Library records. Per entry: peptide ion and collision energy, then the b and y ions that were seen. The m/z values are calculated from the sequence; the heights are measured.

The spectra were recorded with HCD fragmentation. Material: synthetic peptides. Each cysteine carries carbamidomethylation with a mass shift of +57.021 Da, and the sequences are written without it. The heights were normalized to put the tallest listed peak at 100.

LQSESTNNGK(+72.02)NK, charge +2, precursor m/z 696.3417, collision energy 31
147.113 10 y1
242.150 85 b2
261.156 16 y2
329.182 11 b3
424.217 1 y7 2+
458.225 1 b4
461.272 6 y3
467.733 1 y8 2+
518.293 8 y4
545.257 2 b5
575.770 1 y10 2+
746.379 11 y6
847.427 12 y7
874.390 1 b8
931.412 1 b9
934.459 53 y8
1063.501 19 y9
1150.533 100 y10

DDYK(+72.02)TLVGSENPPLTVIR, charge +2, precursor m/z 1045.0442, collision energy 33
175.119 17 y1
288.203 10 y2
387.271 7 y3
394.124 5 b3
488.319 8 y4
594.241 7 b4
695.288 8 b5
698.456 6 y6
795.509 55 y7
808.372 3 b6
907.441 3 b7
909.552 17 y8
964.462 2 b8
1038.594 9 y9
1125.626 16 y10
1182.648 100 y11
1281.716 42 y12
1394.800 17 y13
1495.848 15 y14
1695.964 3 y15

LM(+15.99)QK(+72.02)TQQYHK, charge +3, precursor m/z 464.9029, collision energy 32
147.113 100 y1
261.127 63 b2
284.172 78 y2
288.150 5 y4 2+
295.154 10 b4 2+
345.678 26 b5 2+
389.185 20 b3
402.704 20 y6 2+
447.235 77 y3
502.762 43 y7 2+
555.268 13 b8 2+
566.791 54 y8 2+
575.294 68 y4
623.798 11 b9 2+
640.309 70 y9 2+
690.349 7 b5
703.352 24 y5
804.400 69 y6
818.408 7 b6
1004.516 5 y7

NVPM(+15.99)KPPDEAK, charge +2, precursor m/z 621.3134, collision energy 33
147.113 19 y1
214.119 14 b2
466.231 15 y8 2+
514.758 100 y9 2+
656.325 46 y6
1028.508 31 y9

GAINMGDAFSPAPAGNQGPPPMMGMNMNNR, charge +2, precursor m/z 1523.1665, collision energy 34
175.119 57 y1
403.205 29 y3
534.245 27 y4
648.288 23 y5
836.350 67 y7
967.391 29 y8
1292.537 90 y11
1389.589 100 y12
1446.611 64 y13

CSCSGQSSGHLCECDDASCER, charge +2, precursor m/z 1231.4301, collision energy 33
175.119 31 y1
248.070 28 b2
304.162 8 y2
408.101 16 b3
464.192 15 y3
495.133 9 b4
551.224 16 y4
622.261 100 y5
680.213 7 b6
737.288 51 y6
776.285 8 y12 2+
852.315 14 y7
1012.346 35 y8
1027.883 9 y18 2+
1048.357 24 b10
1107.899 5 y19 2+
1141.388 21 y9
1161.441 15 b11
1301.419 61 y10
1414.503 59 y11
1551.562 15 y12
1608.583 12 y13
1695.616 12 y14
1782.648 16 y15
1840.599 8 b16

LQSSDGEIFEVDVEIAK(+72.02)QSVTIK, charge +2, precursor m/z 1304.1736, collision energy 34
147.113 100 y1
242.150 86 b2
260.197 29 y2
361.245 67 y3
675.404 41 y6
875.520 44 y7
946.557 46 y8
1188.683 42 y10
1402.779 45 y12
1777.958 98 y15

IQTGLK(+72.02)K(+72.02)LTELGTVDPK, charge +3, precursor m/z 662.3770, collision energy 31
147.113 13 y1
180.100 13 y3 2+
242.150 28 b2
244.166 100 y2
280.158 2 y5 2+
343.198 7 b3
359.193 12 y3
400.219 13 b4
457.271 6 b7 2+
513.303 13 b5
513.813 9 b8 2+
559.309 3 y5
564.337 9 b9 2+
616.330 29 y6
713.419 11 b6
729.414 33 y7
858.457 6 y8
871.483 2 b15 2+
913.535 7 b7
936.520 4 y16 2+
959.504 34 y9

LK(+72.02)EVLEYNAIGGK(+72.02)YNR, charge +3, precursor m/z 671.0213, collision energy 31
175.119 74 y1
289.162 10 y2
314.207 19 b2
326.674 2 y4 2+
328.205 3 b5 2+
383.696 2 y6 2+
440.238 28 y7 2+
443.250 20 b3
452.225 2 y3
542.318 13 b4
566.798 5 b9 2+
614.309 6 y10 2+
623.340 3 b10 2+
652.341 6 y4
655.403 6 b5
766.384 100 y6
784.445 20 b6
849.428 2 y14 2+
879.468 39 y7
947.508 9 b7
950.505 22 y8
1064.548 10 y9
1132.589 5 b9
1359.715 1 b12

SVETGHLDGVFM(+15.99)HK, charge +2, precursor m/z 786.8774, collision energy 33
147.113 57 y1
187.108 79 b2
284.172 100 y2
316.150 17 b3
431.207 17 y3
550.271 25 y9 2+
578.276 34 y4
611.278 63 b6
629.306 60 y11 2+
693.827 30 y12 2+
724.362 49 b7
734.365 34 y6
839.389 37 b8
849.392 88 y7
896.411 29 b9
962.476 59 y8
995.479 83 b10
1142.548 23 b11
1156.557 31 y10
1289.583 32 b12

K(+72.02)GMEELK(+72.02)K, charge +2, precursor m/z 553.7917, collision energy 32
147.113 60 y1
258.145 77 b2
295.181 1 y4 2+
347.229 62 y2
389.185 53 b3
460.313 37 y3
518.228 15 b4
589.356 35 y4
647.271 8 b5
718.398 45 y5
760.355 17 b6
849.439 54 y6
906.460 100 y7
960.471 5 b7

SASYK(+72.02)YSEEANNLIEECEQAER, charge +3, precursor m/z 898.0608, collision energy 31
159.076 46 b2
175.119 100 y1
246.108 37 b3
252.132 1 y4 2+
304.162 36 y2
375.199 59 y3
409.172 20 b4
503.257 68 y4
594.756 4 b10 2+
609.288 78 b5
632.300 68 y5
638.796 23 y10 2+
651.778 1 b11 2+
695.817 4 y11 2+
708.799 10 b12 2+
765.341 13 b13 2+
772.351 35 b6
788.357 1 y13 2+
859.383 9 b7
988.426 12 b8
1117.468 16 b9
1163.500 3 y9
1188.505 12 b10
1195.010 3 b20 2+
1302.548 13 b11
1303.072 3 y21 2+
1416.591 17 b12
1529.675 20 b13

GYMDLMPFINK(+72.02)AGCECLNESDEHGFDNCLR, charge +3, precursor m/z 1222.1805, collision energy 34
175.119 100 y1
221.092 40 b2
288.203 21 y2
467.159 54 b4
580.244 27 b5
1068.489 82 b9